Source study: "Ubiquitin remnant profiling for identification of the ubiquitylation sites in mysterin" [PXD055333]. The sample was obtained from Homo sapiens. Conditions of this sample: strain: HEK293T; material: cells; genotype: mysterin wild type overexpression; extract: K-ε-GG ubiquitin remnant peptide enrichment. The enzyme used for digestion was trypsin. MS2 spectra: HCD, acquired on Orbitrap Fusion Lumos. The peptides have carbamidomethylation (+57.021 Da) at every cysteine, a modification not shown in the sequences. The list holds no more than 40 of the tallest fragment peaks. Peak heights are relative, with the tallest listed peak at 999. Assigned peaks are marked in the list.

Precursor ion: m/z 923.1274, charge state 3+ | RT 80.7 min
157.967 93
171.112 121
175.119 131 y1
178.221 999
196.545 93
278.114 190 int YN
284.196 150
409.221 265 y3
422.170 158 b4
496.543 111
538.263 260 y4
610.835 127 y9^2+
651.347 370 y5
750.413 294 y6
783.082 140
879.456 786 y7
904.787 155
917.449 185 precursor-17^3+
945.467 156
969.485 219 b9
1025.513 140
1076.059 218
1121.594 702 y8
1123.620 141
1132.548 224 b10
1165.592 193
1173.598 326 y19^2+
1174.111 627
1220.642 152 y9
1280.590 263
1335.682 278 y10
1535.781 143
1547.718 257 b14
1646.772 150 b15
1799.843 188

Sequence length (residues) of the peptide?
It contains 23 residues.

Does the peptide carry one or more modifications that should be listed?
Yes (a diglycine remnant of ubiquitin on K16).

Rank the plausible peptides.
GSYNPVTHIYTAQDVK(+114.04)EVIEYAR
Match confidence: 99%
Other contenders: none close